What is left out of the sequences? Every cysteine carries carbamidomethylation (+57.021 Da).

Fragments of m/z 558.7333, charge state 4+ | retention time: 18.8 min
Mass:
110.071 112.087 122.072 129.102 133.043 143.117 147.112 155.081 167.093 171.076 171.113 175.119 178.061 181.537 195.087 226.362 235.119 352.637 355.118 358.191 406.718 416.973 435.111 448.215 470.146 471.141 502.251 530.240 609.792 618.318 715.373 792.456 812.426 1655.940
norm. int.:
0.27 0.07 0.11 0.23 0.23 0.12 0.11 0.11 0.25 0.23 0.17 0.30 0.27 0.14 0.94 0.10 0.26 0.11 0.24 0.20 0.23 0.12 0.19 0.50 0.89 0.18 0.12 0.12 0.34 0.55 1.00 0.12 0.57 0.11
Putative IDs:
1. GHCDPHTGHCTCPPGLSGER - very likely, 90%
PTMs: only the fixed ones
Formula: C88H134N32O31S3
Calculated mass: 2230.9055 Da
Mass error: -0.6 ppm
Explained intensity: 75%
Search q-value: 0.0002
Neutral mass: 2230.904 Da
Residues whose order the peaks leave open: G1-H2, P5-C12, G15-L16, S17-E19
Fragment ions: y1 (175.12), y4 (448.22), y6 (618.32), y7 (715.37), y7²⁺ (358.19), y8 (812.43), y8²⁺ (406.72), b2 (195.09), b3 (355.12), b3²⁺ (178.06), b4 (470.15), a2 (167.09), internal GL-CO (143.12), internal PG (155.08), internal GL (171.11), internal PH (235.12), immonium H (110.07), immonium R-NH3 (112.09), immonium C(cam) (133.04)

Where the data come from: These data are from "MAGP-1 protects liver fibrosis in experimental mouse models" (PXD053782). The biological material was derived from Mus musculus. Liver decellularized with NaCl then SDS and acetone wash; reduced, alkylated, PNGase F deglycosylated, digested with Lys-C and trypsin, C18 desalted; nanoLC on C18 column, Orbitrap Eclipse with FAIMS, label-free DDA with HCD. Sample conditions: material: liver extracellular matrix scaffold; genotype: wild type (Mfap2+/+ littermate); treatment: carbon tetrachloride (CCl4) injection; time: 8 weeks of CCl4; extract: decellularized insoluble matrix, in-solution digest. The sample was digested using trypsin. MS/MS fragmentation: HCD.